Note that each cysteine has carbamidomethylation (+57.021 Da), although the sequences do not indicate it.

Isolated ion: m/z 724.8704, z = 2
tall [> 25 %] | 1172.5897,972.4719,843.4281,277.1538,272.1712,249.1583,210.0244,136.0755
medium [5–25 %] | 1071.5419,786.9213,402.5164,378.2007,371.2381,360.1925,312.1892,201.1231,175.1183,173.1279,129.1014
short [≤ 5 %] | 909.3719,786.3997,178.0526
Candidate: IYTVEGTQADVPR
Confidence in the match: 99%
Monoisotopic mass: 1447.7307 Da | Mass error: -3.1 ppm | Explained intensity: 67% | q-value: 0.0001 | Taxon: Pseudomonas putida | Residues the ladder does not order: I1-Y2, G6-D10
Annotation: 136.0755 [Imm-Y], 173.1279 [internal-TV-CO], 175.1183 [y1], 201.1231 [internal-TV], 249.1583 [a2], 272.1712 [y2], 277.1538 [b2], 360.1925 [b3-H2O], 371.2381 [y3], 378.2007 [b3], 843.4281 [y8], 972.4719 [y9], 1071.5419 [y10], 1172.5897 [y11]

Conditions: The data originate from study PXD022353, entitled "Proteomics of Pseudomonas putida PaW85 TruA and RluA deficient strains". The specimen is from Pseudomonas putida KT2440. Conditions of this sample: strain: PaW85 (KT2440 isogenic); material: whole cells; genotype: truA deletion; medium: M9 glucose + casamino acids; time: mid-log phase. Digestion enzyme: trypsin. Instrument | LTQ Orbitrap XL.